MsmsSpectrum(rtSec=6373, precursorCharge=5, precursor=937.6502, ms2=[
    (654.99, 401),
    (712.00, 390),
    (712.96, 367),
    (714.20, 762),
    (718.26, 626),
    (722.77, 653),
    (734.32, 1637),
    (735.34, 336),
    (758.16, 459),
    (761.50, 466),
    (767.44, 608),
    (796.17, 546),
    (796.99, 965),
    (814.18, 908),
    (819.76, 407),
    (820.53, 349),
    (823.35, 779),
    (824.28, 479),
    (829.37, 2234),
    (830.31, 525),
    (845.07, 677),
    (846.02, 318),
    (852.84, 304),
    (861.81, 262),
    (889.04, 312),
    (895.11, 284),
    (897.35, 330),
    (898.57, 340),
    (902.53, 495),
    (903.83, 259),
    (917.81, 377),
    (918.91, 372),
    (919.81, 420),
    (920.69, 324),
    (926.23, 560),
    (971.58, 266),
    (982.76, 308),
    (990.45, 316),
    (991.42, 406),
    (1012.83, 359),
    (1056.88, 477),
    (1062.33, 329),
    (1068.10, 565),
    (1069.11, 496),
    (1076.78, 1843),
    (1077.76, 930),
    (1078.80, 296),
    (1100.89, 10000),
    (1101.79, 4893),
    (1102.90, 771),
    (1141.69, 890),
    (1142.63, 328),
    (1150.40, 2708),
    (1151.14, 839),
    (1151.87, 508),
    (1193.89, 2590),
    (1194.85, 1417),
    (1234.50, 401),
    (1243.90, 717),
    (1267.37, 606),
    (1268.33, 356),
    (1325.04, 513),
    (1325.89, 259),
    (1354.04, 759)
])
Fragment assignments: 1100.89: y_18++ | 1193.89: y_19++ | 814.18: b_7 | 1076.78: b_19++ | 1150.40: b_20++ | 829.37: b_21+++
Candidate sequences:
#1 QATEDRLTSAKELPYFEGDFWPNVLEESIKELEQEEEER (0.90)
Explained intensity: 37%

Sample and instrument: Protein digestion was performed with trypsin. The instrument in this experiment was LTQ Orbitrap Elite; ions were fragmented by CID. Fragment masses are of low resolution, good to about 0.5 m/z.